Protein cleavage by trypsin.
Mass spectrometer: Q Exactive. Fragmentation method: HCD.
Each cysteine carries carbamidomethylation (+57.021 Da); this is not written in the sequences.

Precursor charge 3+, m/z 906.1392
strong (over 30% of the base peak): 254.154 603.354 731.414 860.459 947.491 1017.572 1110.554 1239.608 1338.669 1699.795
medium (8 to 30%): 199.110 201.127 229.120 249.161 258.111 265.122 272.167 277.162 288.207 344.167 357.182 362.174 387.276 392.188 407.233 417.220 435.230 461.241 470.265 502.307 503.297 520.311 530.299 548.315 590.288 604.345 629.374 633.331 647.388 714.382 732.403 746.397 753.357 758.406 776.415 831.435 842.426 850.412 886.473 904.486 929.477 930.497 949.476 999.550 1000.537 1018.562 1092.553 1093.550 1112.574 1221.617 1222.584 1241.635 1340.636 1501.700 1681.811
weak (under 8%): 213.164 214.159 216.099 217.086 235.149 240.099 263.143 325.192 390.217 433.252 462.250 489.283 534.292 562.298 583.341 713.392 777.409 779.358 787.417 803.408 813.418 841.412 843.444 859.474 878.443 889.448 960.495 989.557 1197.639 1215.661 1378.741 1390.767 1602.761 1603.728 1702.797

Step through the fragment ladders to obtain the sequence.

Neutral mass 2715.396 Da (precursor m/z 906.1392, 3+).

Take water plus a proton (19.018) as the start and read the y series from the C-terminus:
y2 288.207: +269.189 = possibly L/I + R
y3 387.276: +99.069 = V
y4 502.307: +115.031 = D
y5 603.354: +101.047 = T
y6 731.414: +128.060 = Q
y7 860.459: +129.045 = E
y8 947.491: +87.032 = S
y9 1110.554: +163.063 = Y
y10 1239.608: +129.054 = E
y11 1338.669: +99.061 = V
y13 1602.761: +264.092 = possibly T + Y
MH+ - last y ion: 1113.64 = an unread stretch

b series, read from the N-terminus, starting from a proton (1.007):
b ion 272.167: +271.160 = an unread stretch
b ion 435.230: +163.063 = Y
b ion 548.315: +113.085 = L/I
b ion 647.388: +99.073 = V
b ion 904.486: +257.098 = possibly A + W, or C(+57.02) + P, or E + Q
b ion 1017.572: +113.086 = L/I
b ion 1215.661: +198.089 = possibly P + T
b ion 1378.741: +163.080 = Y

The complement of y 1602.761 lies 97.08 from b 1017.572: P
The complement of y 1602.761 lies 101.01 from b 1215.661: T

Partial sequence: (271.160 Da)YLV(257.098 Da)LPTYVEYSEQTDV(269.189 Da). Any L could be I.

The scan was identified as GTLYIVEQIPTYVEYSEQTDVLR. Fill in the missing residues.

271.160 Da is GTL, whose residues add up to 271.153.
257.098 Da is EQ, whose residues add up to 257.101.
269.189 Da is LR, whose residues add up to 269.185.
Calculated mass 2715.364 Da; observed 2715.396 Da.

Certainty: 0.99
Peaks accounted for: y2 at 288.207 | y3 at 387.276 | y4 at 502.307 | y5 at 603.354 | y6 at 731.414 | y7 at 860.459 | y8 at 947.491 | y9 at 1110.554 | y10 at 1239.608 | y11 at 1338.669 | y13 at 1602.761 | y14++ at 850.412 | b3 at 272.167 | b4 at 435.230 | b5 at 548.315 | b6 at 647.388 | b8 at 904.486 | b9 at 1017.572 | b11 at 1215.661 | b12 at 1378.741 | y6-H2O at 713.392 | y6-NH3 at 714.382 | y8-H2O at 929.477 | y9-H2O at 1092.553 | y10-NH3 at 1222.584 | y14-H2O at 1681.811 | y14-H2O++ at 841.412 | b3-H2O at 254.154 | b4-H2O at 417.220 | b5-H2O at 530.299 | b6-H2O at 629.374 | b7-H2O at 758.406 | b8-H2O at 886.473 | b9-H2O at 999.550 | b9-NH3 at 1000.537 | a4 at 407.233 | int(PT) at 199.110 | int(VE-CO) at 201.127 | int(IV) at 213.164 | int(SE) at 217.086 | int(VE) at 229.120 | int(YV-CO) at 235.149 | int(EQ-H2O) at 240.099 | int(EQ) at 258.111 | int(YV) at 263.143 | int(TY) at 265.122 | int(PTY-H2O) at 344.167 | int(VEQ) at 357.182 | int(PTY) at 362.174 | int(YVE) at 392.188 | int(IVEQ) at 470.265 | int(PTYVE) at 590.288 | int(PTYVEY) at 753.357 | y9-H2O isotope at 1093.550